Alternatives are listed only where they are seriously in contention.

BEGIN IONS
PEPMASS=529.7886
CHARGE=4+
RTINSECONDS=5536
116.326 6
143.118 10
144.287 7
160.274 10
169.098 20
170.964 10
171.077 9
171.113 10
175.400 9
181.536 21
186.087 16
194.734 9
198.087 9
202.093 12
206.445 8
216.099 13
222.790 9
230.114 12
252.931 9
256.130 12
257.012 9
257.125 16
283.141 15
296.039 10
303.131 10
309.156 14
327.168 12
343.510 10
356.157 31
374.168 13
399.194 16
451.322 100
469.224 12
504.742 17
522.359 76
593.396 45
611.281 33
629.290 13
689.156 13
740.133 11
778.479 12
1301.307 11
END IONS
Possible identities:
  QSSAPASPAASAAGLAGQAAK[TMTpro] 0.90
Fragment annotation: 451.322 -> y1, 522.359 -> y2, 593.396 -> y3, 778.479 -> y5, 216.099 -> b2, 303.131 -> b3, 374.168 -> b4, 629.290 -> b7, 198.087 -> b2-H2O, 356.157 -> b4-H2O, 611.281 -> b7-H2O, 143.118 -> internal GL-CO, 169.098 -> internal AP, 171.113 -> internal GL, 186.087 -> internal GQ, 230.114 -> internal AAS, 256.130 -> internal SAP, 257.125 -> internal AGQ, 327.168 -> internal SAPA

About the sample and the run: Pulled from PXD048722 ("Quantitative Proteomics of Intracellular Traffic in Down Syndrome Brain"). Source species: Mus musculus. The study asks whether chronic fluoxetine treatment in young adulthood changes the synaptic proteome of the cerebral cortex in the Ts65Dn Down syndrome mouse model compared with euploid littermates. Male trisomic and euploid mice received fluoxetine or water from 28 to 88 days of age (4 per group), and synaptic fractions were compared by multiplexed quantitative proteomics. The sample: strain: Ts65Dn x B6C3F1 offspring; material: cerebral cortex synaptic fraction; extract: Triton-insoluble synaptic fraction. Peptides were generated by digestion with trypsin. Acquisition instrument: Orbitrap Fusion.